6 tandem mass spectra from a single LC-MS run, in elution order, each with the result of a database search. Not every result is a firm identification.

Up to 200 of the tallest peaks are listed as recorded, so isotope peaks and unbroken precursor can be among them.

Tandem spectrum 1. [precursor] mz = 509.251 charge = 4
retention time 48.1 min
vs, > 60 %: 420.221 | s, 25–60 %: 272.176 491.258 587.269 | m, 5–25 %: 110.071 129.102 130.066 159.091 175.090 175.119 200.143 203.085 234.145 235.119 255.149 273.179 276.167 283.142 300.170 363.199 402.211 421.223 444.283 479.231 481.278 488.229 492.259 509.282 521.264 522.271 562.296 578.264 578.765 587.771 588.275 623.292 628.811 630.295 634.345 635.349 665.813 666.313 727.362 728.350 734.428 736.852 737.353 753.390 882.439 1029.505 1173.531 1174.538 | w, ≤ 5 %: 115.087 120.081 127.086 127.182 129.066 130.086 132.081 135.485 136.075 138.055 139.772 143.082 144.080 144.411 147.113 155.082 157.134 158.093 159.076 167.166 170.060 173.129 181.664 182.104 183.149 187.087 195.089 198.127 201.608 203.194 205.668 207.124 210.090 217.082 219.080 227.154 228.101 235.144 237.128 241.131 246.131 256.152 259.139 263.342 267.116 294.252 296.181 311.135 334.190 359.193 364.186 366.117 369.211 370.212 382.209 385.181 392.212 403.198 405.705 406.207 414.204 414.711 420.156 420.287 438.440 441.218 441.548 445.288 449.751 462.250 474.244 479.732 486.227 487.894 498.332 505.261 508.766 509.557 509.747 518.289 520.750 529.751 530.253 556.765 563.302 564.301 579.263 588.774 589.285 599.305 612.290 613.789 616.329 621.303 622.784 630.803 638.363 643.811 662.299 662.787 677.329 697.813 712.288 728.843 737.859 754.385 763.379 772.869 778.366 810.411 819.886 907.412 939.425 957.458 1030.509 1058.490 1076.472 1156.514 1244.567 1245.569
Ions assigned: 175.119 (y1 +R); 276.167 (y2 +T); 363.199 (y3 +S); 182.104 (y3 2+); 420.221 (y4 +G); 491.258 (y5 +A); 246.131 (y5 2+); 562.296 (y6 +A); 677.329 (y7 +D); 778.366 (y8 +T); 907.412 (y9 +E); 300.170 (b2 +WL); 628.811 (b10 2+); 736.852 (b12 2+ +TD); 158.093 (y1-NH3); 259.139 (y2-NH3); 402.211 (y4-H2O); 403.198 (y4-NH3); 201.608 (y4-H2O 2+); 237.128 (y5-H2O 2+); 272.176 (a2); 115.087 (internal AA-CO); 129.066 (internal AG); 143.082 (internal AA); 207.124 (internal PH-CO); 217.082 (internal TD); 235.119 (internal PH); 334.190 (internal PHV); 462.250 (internal PHVQ); 599.305 (internal PHVQH); 727.362 (internal PHVQHQ); 110.071 (imm(H)); 159.091 (imm(W)); 273.179 (a2 iso1); 421.223 (y4 iso1); 492.259 (y5 iso1); 563.302 (y6 iso1); 737.353 (b12 2+ iso1); 737.859 (b12 2+ iso2)
Shortlist: {"WLPHVQHQTETDAAGSTR": 0.99}
Molecular formula: C87H132N28O29; Matched intensity: 40%; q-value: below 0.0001; Observed mass: 2032.975 Da
Probable second peptide in the scan: MAM[+15.9949]M[+15.9949]FEDGHPLSK/3 at m/z 509.22, with 147.113 (y1); 203.085 (b2); 234.145 (y2); 444.283 (y4); 638.363 (y6); 753.390 (y7); 882.439 (y8); 1029.505 (y9)

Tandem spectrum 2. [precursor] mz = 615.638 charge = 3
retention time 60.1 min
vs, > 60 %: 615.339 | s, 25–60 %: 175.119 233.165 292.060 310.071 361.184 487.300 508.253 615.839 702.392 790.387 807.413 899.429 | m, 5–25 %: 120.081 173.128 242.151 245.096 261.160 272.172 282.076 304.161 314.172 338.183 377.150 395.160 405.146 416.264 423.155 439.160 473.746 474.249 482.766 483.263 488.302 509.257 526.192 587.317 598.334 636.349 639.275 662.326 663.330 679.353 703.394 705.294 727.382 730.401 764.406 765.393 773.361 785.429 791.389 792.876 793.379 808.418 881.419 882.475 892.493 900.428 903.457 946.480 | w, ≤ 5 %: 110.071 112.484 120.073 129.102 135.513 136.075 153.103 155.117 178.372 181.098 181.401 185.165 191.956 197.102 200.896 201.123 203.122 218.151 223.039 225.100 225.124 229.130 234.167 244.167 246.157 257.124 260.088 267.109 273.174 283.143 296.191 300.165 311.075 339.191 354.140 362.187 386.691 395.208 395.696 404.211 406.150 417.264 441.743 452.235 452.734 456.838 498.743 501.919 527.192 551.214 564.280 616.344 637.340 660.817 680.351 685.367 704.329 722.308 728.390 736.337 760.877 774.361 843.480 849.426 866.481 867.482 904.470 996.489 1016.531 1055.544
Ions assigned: 175.119 (y1 +R); 246.157 (y2 +A); 416.264 (y4 +GI); 487.300 (y5 +A); 702.392 (y7 +SQ); 849.426 (y8 +M[+15.9949]); 946.480 (y9 +P); 473.746 (y9 2+); 736.337 (y14 2+); 792.876 (y15 2+ +I); 261.160 (b2 +FI); 598.334 (b5 +ISH); 727.382 (b6 +E); 899.429 (b8 +GD); 996.489 (b9 +P); 498.743 (b9 2+); 229.130 (y2-NH3); 685.367 (y7-NH3); 785.429 (y8-CH4SO); 441.743 (y9-CH4SO 2+); 760.877 (y15-CH4SO 2+); 881.419 (b8-H2O); 233.165 (a2); 242.151 (internal AGI); 257.124 (internal QAG); 338.183 (internal ISH); 354.140 (internal SHE); 439.160 (internal HEGD); 110.071 (imm(H)); 120.081 (imm(F)); 234.167 (a2 iso1); 417.264 (y4 iso1); 474.249 (y9 2+ iso1); 488.302 (y5 iso1); 703.394 (y7 iso1); 728.390 (b6 iso1); 793.379 (y15 2+ iso1); 900.428 (b8 iso1)
Shortlist: {"FIISHEGDPM[+15.9949]SQAGIAR": 0.99}
Molecular formula: C79H125N23O26S; Matched intensity: 31%; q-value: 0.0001; Observed mass: 1843.892 Da

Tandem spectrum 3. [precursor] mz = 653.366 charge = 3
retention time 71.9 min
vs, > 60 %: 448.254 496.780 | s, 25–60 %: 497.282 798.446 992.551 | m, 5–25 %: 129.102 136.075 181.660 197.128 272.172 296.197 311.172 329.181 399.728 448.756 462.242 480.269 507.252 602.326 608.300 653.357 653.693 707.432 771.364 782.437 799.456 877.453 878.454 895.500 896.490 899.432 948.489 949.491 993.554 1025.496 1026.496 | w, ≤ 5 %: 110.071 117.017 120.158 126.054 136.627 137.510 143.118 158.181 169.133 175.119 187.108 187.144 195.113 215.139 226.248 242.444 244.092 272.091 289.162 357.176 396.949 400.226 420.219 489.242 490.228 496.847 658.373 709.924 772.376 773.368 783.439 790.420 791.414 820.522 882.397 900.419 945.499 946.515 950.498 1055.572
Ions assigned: 175.119 (y1 +R); 480.269 (y4 +PHA); 707.432 (y6 +VK); 820.522 (y7 +I); 709.924 (y13 2+); 1025.496 (b10); 272.091 (b3-H2O); 110.071 (imm(H)); 1026.496 (b10 iso1)
Shortlist: {"SDSLHSAVVEIIVKPHAR": 0.90}
Molecular formula: C86H144N26O26; Matched intensity: 6%; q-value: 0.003; Observed mass: 1957.076 Da
Probable second peptide in the scan: LTVPPPVIAENR/2 at m/z 653.38, with 215.139 (b2); 289.162 (y2); 489.242 (y4); 602.326 (y5); 798.446 (y7); 895.500 (y8); 992.551 (y9)

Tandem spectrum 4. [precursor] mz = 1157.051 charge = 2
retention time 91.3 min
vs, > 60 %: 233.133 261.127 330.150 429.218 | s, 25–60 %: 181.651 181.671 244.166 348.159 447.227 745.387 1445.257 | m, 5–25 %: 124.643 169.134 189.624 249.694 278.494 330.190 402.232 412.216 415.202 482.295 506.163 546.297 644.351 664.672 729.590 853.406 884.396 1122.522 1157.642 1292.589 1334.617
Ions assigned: 244.166 (y2 +PK); 402.232 (y4 +SA); 745.387 (y9); 261.127 (b2 +M[+15.9949]L); 348.159 (b3 +S); 447.227 (b4 +V); 546.297 (b5 +V); 330.150 (b3-H2O); 429.218 (b4-H2O); 482.295 (b5-CH4SO); 233.133 (a2)
Shortlist: {"M[+15.9949]LSVVPLM[+15.9949]AGGGMYETGAGGSAPK": 0.55, "M[+15.9949]LSVVPLMAGGGM[+15.9949]YETGAGGSAPK": 0.30}
The fragments leave the site open.
Observed mass: 2312.087 Da

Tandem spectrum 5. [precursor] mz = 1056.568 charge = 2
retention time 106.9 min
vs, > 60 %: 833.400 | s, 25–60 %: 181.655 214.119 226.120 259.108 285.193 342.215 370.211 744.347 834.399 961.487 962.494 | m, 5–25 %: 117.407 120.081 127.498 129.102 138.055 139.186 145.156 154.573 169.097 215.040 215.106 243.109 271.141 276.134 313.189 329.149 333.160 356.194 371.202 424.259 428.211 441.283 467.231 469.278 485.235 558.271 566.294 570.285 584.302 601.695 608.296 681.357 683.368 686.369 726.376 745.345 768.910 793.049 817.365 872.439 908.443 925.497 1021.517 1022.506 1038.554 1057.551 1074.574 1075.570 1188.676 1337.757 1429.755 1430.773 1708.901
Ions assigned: 276.134 (y2 +WA); 833.400 (y7); 961.487 (y8 +K); 1074.574 (y9 +L); 1429.755 (y12 +NQI); 214.119 (b3 +VGG); 313.189 (b4 +V); 370.211 (b5 +G); 469.278 (b6 +V); 584.302 (b7 +D); 683.368 (b8 +V); 1038.554 (b11 +NQI); 566.294 (b7-H2O); 908.443 (b10-NH3); 1021.517 (b11-NH3); 129.102 (a2); 285.193 (a4); 342.215 (a5); 441.283 (a6); 271.141 (internal GGVG); 356.194 (internal NQI); 428.211 (internal VDVN); 558.271 (internal PQFGQ); 744.347 (internal PQFGQW); 120.081 (imm(F)); 745.345 (internal PQFGQW iso1); 834.399 (y7 iso1); 962.494 (y8 iso1); 1075.570 (y9 iso1)
Shortlist: {"VGGVGVDVNQILKPQFGQWA": 0.99}
Molecular formula: C97H150N26O27; Matched intensity: 57%; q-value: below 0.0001; Observed mass: 2111.121 Da

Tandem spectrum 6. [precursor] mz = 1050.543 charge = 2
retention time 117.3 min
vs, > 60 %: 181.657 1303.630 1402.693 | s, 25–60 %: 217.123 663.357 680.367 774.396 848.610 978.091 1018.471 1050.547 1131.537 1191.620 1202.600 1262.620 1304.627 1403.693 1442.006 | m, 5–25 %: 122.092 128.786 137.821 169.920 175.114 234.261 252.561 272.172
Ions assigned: 774.396 (y6); 1018.471 (y8 +ED); 1131.537 (y9 +L); 1202.600 (y10 +A); 1303.630 (y11 +T); 1402.693 (y12 +V); 680.367 (b8-H2O); 1050.547 (prec 2+); 1304.627 (y11 iso1); 1403.693 (y12 iso1)
Shortlist: {"ALNAGATVVTALEDQLWGDR": 0.90}
Molecular formula: C91H146N26O31; Matched intensity: 50%; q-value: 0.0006; Observed mass: 2099.071 Da

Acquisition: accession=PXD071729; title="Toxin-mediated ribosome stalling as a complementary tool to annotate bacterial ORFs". Organism: Mycobacterium tuberculosis H37Rv. Cultures induced with anhydrotetracycline 36 h, labelled with azidohomoalanine 12 h; newly synthesized proteins captured on alkyne click-chemistry resin, on-column trypsin digestion; label-free LC-MS/MS on Orbitrap Eclipse. Protein digestion was performed with trypsin. MS used: Orbitrap Eclipse.